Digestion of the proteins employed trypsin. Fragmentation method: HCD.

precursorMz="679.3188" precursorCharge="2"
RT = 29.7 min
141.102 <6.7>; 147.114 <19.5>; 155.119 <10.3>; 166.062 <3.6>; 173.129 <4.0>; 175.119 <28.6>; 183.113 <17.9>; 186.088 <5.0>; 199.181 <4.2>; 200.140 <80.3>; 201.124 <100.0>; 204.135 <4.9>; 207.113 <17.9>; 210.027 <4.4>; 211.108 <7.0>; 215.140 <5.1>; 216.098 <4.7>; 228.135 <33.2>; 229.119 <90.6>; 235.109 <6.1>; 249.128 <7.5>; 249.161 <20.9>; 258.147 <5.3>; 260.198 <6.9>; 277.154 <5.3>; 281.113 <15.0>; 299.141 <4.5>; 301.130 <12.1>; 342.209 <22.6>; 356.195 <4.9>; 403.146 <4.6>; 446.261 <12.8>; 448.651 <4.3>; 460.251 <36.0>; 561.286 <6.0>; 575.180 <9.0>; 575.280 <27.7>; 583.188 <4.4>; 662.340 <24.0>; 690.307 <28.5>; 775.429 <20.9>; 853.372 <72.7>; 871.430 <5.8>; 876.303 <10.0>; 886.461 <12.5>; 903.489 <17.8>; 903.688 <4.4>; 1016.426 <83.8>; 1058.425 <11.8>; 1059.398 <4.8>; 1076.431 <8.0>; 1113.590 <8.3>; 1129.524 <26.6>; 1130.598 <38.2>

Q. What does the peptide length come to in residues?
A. The peptide is 11 residues long.

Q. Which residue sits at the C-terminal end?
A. Arginine, i.e. R.

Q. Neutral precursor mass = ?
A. The expression (m/z − 1.00728) × 2 evaluates to 1356.623 Da.

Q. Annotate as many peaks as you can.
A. 175.119 = y1; 460.251 = y4; 575.280 = y5; 690.307 = y6; 853.372 = y7; 1016.426 = y8; 1129.524 = y9; 229.119 = b2; 211.108 = b2-H2O; 201.124 = a2; 249.161 = internal LY-CO; 277.154 = internal LY

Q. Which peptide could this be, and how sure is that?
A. DLLYYDDGIDR (confident)

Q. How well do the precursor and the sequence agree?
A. The theoretical value, m/z 679.3172, yields a relative error of +2.4 ppm.

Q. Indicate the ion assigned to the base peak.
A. Ion: a2. m/z: 201.124. Corresponds to the first 2 residues (DL), charge 1+, minus CO.

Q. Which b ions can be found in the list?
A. b2.